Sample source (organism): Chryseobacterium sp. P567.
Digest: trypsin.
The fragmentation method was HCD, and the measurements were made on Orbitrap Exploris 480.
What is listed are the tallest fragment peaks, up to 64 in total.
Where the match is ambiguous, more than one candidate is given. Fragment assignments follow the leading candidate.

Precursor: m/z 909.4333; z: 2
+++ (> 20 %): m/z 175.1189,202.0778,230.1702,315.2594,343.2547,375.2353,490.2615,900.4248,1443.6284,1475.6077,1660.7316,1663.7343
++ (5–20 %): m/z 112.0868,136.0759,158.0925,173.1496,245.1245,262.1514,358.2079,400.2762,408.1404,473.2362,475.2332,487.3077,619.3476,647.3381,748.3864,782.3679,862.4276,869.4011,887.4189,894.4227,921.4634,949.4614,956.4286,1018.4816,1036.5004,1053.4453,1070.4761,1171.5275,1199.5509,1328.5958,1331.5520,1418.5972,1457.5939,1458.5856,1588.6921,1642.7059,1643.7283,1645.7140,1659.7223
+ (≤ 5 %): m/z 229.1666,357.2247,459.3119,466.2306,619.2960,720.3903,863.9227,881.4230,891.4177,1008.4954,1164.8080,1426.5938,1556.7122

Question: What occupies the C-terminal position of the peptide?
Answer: Arginine, i.e. R.

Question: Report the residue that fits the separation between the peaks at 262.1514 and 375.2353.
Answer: Gap of 113.0839 observed, consistent with residue mass 113.0841 for leucine or isoleucine (L/I).

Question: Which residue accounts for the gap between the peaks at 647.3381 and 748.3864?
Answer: A residue mass of 101.0477, that of threonine (T), matches the observed gap of 101.0483.

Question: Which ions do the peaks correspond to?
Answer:
| m/z | ion |
|---|---|
| 175.12 | y1+ |
| 262.15 | y2+ |
| 375.24 | y3+ |
| 490.26 | y4+ |
| 782.37 | y6+ |
| 869.40 | y7+ |
| 956.43 | y8+ |
| 1070.48 | y9+ |
| 1171.53 | y10+ |
| 1331.55 | y11+ |
| 1418.60 | y12+ |
| 1475.61 | y13+ |
| 343.25 | b1+ |
| 400.28 | b2+ |
| 487.31 | b3+ |
| 647.34 | b4+ |
| 748.39 | b5+ |
| 862.43 | b6+ |
| 949.46 | b7+ |
| 1036.50 | b8+ |
| 1199.55 | b9+ |
| 1328.60 | b10+ |
| 1443.63 | b11+ |
| 1556.71 | b12+ |
| 1643.73 | b13+ |
| 158.09 | y1-NH3+ |
| 245.12 | y2-NH3+ |
| 357.22 | y3-H2O+ |
| 358.21 | y3-NH3+ |
| 473.24 | y4-NH3+ |
| 1053.45 | y9-NH3+ |
| 1457.59 | y13-H2O+ |
| 1458.59 | y13-NH3+ |
| 1018.48 | b8-H2O+ |
| 1426.59 | b11-NH3+ |
| 315.26 | a1+ |
| 459.31 | a3+ |
| 619.35 | a4+ |
| 720.39 | a5+ |
| 921.46 | a7+ |
| 1008.50 | a8+ |
| 900.42 | prec-H2O++ |
| 408.14 | int. YED |
| 112.09 | R-NH3 immonium |
| 136.08 | Y immonium |
| 230.17 | tag ion |

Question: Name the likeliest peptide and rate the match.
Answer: [+229.1629]-IGSC[+57.0215]TNSSYEDLSR (99%)